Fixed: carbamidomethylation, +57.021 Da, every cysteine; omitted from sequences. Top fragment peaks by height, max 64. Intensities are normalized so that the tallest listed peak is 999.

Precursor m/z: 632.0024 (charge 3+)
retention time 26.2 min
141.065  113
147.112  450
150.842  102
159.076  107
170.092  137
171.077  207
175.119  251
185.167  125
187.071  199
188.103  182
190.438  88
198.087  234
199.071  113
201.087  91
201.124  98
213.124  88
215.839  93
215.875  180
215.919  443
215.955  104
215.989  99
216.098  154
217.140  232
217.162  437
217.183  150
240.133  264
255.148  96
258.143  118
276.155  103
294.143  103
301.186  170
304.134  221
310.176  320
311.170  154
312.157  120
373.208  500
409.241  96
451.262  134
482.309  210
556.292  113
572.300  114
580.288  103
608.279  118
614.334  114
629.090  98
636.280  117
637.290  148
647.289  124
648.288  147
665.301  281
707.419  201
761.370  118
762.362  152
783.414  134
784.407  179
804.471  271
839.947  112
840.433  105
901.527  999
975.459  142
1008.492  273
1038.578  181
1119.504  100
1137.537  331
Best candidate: QSIGPSGQTHPPPQPLPR
Conf.: probable
Runners-up: nothing close
Formula: C83H132N26O25 | Precursor error: -0.2 ppm | Intensity explained: 37% | Bonds covered: 8 of 17 | Protein: RNA-binding protein 12 (RBM12, F1MND5) | Species: Bos taurus
Assignments:
ion	m/z
y1	175.12
y4	482.31
y6	707.42
y7	804.47
y8	901.53
y8++	451.26
y9	1038.58
y15++	783.41
y16++	839.95
b2	216.10
y2-NH3	255.15
b2-H2O	198.09
b2-NH3	199.07
b3-H2O	311.17
b3-NH3	312.16
b10-H2O	975.46
a2	188.10
a3	301.19
internal SIG-H2O	240.13
internal SIG	258.14
internal PSGQTH	608.28

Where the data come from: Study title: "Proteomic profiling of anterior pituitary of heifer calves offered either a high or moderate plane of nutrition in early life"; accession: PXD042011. Sample from Bos taurus. Sample details: material: anterior pituitary; time: 21 weeks of age. Proteolytic enzyme: trypsin. Precursors were fragmented using HCD; instrument: Q Exactive HF.